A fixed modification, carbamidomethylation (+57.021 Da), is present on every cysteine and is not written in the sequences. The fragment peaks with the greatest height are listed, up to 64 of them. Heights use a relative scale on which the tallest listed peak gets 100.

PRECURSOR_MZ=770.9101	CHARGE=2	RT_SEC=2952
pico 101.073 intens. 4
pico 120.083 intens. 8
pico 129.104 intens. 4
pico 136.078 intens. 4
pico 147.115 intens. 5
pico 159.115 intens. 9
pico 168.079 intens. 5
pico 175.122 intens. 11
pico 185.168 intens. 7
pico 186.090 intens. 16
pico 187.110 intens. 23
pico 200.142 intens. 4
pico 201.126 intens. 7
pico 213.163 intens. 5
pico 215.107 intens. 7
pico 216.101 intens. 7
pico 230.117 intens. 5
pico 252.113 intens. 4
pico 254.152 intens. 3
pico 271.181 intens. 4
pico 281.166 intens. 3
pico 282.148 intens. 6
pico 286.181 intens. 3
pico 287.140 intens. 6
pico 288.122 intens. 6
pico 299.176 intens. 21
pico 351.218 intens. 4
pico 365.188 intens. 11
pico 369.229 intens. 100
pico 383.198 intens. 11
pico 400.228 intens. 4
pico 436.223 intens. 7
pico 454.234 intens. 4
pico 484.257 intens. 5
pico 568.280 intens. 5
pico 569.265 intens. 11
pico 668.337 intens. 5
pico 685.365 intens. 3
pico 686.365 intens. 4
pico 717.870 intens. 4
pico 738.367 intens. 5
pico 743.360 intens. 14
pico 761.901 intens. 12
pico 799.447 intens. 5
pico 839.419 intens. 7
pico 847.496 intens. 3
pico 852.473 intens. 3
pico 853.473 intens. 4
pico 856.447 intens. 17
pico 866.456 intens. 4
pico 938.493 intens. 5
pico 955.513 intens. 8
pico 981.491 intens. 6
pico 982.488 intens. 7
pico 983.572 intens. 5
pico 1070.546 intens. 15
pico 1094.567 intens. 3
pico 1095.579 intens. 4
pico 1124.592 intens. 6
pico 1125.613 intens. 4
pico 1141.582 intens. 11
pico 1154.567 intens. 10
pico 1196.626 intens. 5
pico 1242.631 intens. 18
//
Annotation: y1 +R = 175.122; y3 +PP = 369.229; y4 +D = 484.257; y6 +CV = 743.360; y7 +I = 856.447; y8 +V = 955.513; y9 +D = 1070.546; y10 +A = 1141.582; y11 +T = 1242.631; b2 +QG = 186.090; b3 +I = 299.176; b4 +T = 400.228; b7 +ADV = 685.365; y3-H2O = 351.218; y7-NH3 = 839.419; y8-NH3 = 938.493; b2-H2O = 168.079; b3-H2O = 281.166; b3-NH3 = 282.148; b4-NH3 = 383.198; b5-NH3 = 454.234; b6-H2O = 568.280; b6-NH3 = 569.265; b7-NH3 = 668.337; b11-H2O = 1154.567; a1 = 101.073; a3 = 271.181; precursor-H2O++ = 761.901; internal VI-CO = 185.168; internal DV-CO = 187.110; internal VI = 213.163; internal DV = 215.107; internal ITA = 286.181; internal TAD = 288.122
Candidate: QGITADVICVDPPR
Estimated confidence: very likely
Theoretical neutral mass: 1539.7715 Da | Error: +22.1 ppm | Explained intensity: 71% | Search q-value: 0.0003 | Order not shown by the fragments: Q1-G2, C9-V10

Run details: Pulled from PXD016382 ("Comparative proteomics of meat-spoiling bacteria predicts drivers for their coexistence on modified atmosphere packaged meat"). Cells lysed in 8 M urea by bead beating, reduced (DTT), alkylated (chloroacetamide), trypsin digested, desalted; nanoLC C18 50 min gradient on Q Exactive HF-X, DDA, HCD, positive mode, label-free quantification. Sample conditions: material: bacterial cells; medium: meat simulation medium; time: exponential growth phase. Enzyme: trypsin. Instrument: Q Exactive HF-X, HCD.